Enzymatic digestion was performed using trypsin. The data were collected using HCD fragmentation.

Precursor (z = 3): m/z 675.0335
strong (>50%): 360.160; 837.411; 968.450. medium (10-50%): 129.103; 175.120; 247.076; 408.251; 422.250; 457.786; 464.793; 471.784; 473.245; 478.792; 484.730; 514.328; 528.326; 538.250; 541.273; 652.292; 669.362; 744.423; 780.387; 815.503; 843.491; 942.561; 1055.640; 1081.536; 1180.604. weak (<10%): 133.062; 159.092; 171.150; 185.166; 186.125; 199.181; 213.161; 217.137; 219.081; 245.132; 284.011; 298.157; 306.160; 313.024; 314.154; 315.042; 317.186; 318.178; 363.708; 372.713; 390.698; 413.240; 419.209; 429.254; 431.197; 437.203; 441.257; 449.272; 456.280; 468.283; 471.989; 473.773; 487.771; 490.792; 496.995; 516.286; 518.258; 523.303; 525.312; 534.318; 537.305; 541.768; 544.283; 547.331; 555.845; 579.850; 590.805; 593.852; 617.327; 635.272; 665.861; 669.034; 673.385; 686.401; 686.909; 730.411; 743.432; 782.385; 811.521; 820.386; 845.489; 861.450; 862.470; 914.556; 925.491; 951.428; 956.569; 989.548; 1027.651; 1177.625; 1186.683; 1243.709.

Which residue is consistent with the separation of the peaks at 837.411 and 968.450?
Peak-to-peak difference 131.039; matches methionine (M), residue mass 131.040.

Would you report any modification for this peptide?
None.

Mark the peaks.
y(1) +R = 175.12 | y(2) +M = 306.16 | y(3) +M = 437.20 | y(4) +T = 538.25 | y(5) +N = 652.29 | y(6) +K = 780.39 | y(6)^2+ = 390.70 | y(7) +G = 837.41 | y(7)^2+ = 419.21 | y(8) +M = 968.45 | y(8)^2+ = 484.73 | y(9) +L = 1081.54 | y(9)^2+ = 541.27 | y(10) +V = 1180.60 | y(10)^2+ = 590.81 | b(2) +MS = 219.08 | b(6) = 673.39 | b(7) +A = 744.42 | b(7)^2+ = 372.71 | b(8) +V = 843.49 | b(8)^2+ = 422.25 | b(9) +V = 942.56 | b(9)^2+ = 471.78 | b(10) +L = 1055.64 | b(10)^2+ = 528.33 | b(11) +M = 1186.68 | b(11)^2+ = 593.85 | b(12) +G = 1243.71 | b(13)^2+ +K = 686.40 | b(14)^2+ +N = 743.43 | y(5)-NH3 = 635.27 | y(7)-NH3 = 820.39 | y(8)-NH3 = 951.43 | b(3)-H2O = 314.15 | b(7)-H2O^2+ = 363.71 | b(8)-H2O^2+ = 413.24 | a(10) = 1027.65 | parent-H2O^3+ = 669.03 | parent-NH3^3+ = 669.36 | VL-CO internal = 185.17 | GK internal = 186.13 | VL internal = 213.16 | LM-CO internal = 217.14 | LM internal = 245.13 | b(13)^2+ M+1 = 686.91

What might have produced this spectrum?
MSLRGKAVVLMGKNTMMR - confident, 99%

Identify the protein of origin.
Large ribosomal subunit protein uL10 (RPLP0, P05388), residues 45 to 62.

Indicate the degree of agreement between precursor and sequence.
Since the calculated m/z is 675.0314, the error works out to +3.2 ppm.

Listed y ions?
y1, y2, y3, y4, y5, y6, y7, y8, y9 and y10.

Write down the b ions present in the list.
b2, b6, b7, b8, b9, b10, b11, b12, b13 and b14.